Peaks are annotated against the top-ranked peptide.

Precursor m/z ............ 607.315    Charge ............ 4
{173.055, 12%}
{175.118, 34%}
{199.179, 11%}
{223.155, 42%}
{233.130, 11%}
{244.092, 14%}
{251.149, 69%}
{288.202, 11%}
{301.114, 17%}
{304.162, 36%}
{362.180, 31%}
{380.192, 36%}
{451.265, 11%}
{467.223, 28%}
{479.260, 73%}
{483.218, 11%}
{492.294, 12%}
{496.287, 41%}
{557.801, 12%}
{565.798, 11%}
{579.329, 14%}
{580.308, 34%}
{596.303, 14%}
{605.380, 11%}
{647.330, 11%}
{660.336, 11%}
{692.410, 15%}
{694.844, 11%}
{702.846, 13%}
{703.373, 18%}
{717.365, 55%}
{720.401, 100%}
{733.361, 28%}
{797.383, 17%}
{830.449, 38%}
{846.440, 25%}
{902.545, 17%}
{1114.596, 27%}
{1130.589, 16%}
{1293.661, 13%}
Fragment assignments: none made
ID: unknown

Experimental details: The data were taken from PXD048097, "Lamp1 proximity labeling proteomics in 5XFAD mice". Origin (species): Mus musculus. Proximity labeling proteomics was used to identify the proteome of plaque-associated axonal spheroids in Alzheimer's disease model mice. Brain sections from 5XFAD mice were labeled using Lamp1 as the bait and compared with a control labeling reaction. Conditions of this sample: treatment: proximity labeling with Lamp1 bait. Digested with trypsin. Acquired on Q Exactive with HCD.